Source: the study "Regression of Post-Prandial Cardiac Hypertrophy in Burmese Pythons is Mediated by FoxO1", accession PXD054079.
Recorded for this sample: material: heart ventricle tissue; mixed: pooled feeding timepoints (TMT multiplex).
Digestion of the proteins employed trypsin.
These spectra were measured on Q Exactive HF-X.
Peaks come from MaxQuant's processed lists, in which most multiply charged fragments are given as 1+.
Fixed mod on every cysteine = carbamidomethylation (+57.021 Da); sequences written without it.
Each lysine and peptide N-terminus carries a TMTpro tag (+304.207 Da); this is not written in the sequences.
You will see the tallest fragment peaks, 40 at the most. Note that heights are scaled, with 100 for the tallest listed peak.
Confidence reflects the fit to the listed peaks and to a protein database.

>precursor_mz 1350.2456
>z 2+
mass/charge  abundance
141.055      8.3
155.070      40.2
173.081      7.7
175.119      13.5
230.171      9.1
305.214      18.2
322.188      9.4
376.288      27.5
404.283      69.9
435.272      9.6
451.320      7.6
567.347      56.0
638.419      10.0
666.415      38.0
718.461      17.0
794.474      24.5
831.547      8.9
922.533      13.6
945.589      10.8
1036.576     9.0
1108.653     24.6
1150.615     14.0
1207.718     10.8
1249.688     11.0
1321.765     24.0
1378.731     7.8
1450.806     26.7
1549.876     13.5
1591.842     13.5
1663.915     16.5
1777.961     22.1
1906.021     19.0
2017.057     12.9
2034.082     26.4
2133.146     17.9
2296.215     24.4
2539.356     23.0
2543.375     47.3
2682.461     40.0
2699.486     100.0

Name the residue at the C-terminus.
That is arginine (R).

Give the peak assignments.
- y1, 175.12
- tag ion, 305.21
- y2, 322.19
- a1, 376.29
- b1, 404.28
- y3, 435.27
- b2, 567.35
- a3, 638.42
- b3, 666.42
- y6, 718.46
- b4, 794.47
- y7, 831.55
- b5, 922.53
- y8, 945.59
- b6, 1036.58
- y9, 1108.65
- b7, 1150.62
- y10, 1207.72
- b8, 1249.69
- y11, 1321.77
- b9, 1378.73
- y12, 1450.81
- y13, 1549.88
- b11, 1591.84
- y14, 1663.92
- y15, 1777.96
- y16, 1906.02
- y17-NH3, 2017.06
- y17, 2034.08
- y18, 2133.15
- y19, 2296.22
- prec, 2699.49

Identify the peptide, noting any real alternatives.
VYVQQNNVENVYNLGLIIFR
Probability correct: 99%

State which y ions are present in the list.
y1, y2, y3, y6, y7, y8, y9, y10, y11, y12, y13, y14, y15, y16, y17, y18 and y19.

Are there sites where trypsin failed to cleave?
The peptide contains none.